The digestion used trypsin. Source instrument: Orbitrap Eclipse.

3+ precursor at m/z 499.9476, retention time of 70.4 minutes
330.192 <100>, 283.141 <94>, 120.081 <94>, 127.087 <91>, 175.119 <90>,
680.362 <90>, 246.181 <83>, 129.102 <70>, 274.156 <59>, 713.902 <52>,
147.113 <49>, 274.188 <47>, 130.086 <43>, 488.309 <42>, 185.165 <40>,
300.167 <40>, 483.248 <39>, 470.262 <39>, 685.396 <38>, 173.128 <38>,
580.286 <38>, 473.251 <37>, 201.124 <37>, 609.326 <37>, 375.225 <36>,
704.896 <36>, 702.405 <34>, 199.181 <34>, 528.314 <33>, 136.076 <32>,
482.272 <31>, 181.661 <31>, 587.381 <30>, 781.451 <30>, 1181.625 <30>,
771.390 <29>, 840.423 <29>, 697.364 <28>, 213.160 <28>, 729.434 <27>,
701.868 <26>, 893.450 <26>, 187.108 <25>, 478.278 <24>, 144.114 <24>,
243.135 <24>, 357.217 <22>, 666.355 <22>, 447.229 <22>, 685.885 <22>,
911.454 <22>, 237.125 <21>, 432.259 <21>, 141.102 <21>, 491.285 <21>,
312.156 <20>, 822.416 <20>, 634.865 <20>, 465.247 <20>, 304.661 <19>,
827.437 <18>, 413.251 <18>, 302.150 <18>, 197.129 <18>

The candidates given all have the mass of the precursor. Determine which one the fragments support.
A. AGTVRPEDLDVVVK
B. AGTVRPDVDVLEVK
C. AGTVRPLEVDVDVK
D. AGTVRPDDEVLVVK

B = AGTVRPDVDVLEVK.

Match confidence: secure, 99%
Interpreted peaks:
147.113  y1 +K
246.181  y2 +V
375.225  y3 +E
488.309  y4 +L
587.381  y5 +V
702.405  y6 +D
634.865  y11²⁺
685.396  y12²⁺ +T
713.902  y13²⁺ +G
697.364  b7
911.454  b9 +VD
129.102  y1-H2O
130.086  y1-NH3
357.217  y3-H2O
704.896  y13-H2O²⁺
893.450  b9-H2O
447.229  b9-H2O²⁺
312.156  PDV internal